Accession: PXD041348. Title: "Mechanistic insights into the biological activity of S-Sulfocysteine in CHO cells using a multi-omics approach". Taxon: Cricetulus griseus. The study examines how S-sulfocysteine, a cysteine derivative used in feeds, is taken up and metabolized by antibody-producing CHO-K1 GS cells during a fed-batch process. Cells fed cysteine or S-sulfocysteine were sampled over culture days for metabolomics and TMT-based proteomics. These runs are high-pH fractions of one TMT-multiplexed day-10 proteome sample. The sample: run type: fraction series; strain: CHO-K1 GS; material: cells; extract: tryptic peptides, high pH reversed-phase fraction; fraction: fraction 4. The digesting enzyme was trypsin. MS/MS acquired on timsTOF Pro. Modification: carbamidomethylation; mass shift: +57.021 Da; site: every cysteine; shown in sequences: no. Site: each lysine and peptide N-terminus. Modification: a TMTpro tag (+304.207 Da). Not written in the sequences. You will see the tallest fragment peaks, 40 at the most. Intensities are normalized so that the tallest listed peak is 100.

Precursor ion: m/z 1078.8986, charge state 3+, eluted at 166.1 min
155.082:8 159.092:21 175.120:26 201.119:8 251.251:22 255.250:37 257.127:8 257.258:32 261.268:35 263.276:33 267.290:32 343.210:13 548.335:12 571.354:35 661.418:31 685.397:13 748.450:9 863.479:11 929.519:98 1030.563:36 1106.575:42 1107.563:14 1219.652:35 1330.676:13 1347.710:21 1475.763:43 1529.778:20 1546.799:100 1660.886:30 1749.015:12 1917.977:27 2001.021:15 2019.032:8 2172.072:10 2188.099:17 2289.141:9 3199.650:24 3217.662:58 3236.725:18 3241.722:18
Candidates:
1. SGVISDNELQQALSNGTWTPFNPVTVR 99%
Calculated monoisotopic mass: 3233.6641 Da; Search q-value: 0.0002; Protein's organism: Cricetulus griseus; Residues whose order the peaks leave open: S1-V3, N7-E8, L13-G16, P20-F21, P23-V26
Fragment annotation: immonium W = 159.09, y1 = 175.12, b3 = 548.34, y5 = 571.35, b4 = 661.42, y6 = 685.40, b5 = 748.45, b6 = 863.48, y8 = 929.52, y9 = 1030.56, b8 = 1106.58, b9 = 1219.65, b10-NH3 = 1330.68, b10 = 1347.71, b11 = 1475.76, b12-NH3 = 1529.78, b12 = 1546.80, b16 = 1917.98, b17-H2O = 2001.02, b17 = 2019.03, b18-NH3 = 2188.10, b19-NH3 = 2289.14